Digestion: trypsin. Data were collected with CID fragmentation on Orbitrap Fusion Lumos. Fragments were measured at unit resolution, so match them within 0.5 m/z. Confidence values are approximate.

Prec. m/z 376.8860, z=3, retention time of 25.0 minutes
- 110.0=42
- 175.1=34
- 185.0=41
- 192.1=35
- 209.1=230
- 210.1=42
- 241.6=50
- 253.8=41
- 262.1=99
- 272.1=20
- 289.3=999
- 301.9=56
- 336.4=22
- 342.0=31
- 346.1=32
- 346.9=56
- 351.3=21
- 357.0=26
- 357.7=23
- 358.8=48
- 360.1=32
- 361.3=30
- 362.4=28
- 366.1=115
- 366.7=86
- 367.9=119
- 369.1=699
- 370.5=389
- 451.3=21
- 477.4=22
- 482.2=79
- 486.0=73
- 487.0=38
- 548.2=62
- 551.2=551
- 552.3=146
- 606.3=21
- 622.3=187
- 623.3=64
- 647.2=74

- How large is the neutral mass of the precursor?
  The m/z less the proton mass (1.00728), all multiplied by 3, is 1127.636 Da.

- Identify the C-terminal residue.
  That is arginine (R).

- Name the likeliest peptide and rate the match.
  (tmtpro)-DQVIGHR
Certainty: good, 90%
Could also be: n/a

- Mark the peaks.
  {"369.1": "y3", "482.2": "y4", "647.2": "b3", "548.2": "b2", "241.6": "y4 2+", "110.0": "H immonium", "175.1": "y1"}

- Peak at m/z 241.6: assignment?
  The signal at m/z 241.6 is annotated y4 2+: the last 4 residues (IGHR), charge 2+.

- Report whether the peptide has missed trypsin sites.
  The peptide contains none.

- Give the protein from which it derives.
  SURP and G-patch domain-containing protein 2 (SUGP2, Q8IX01), residues 120 to 126.

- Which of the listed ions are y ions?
  y1, y3 and y4.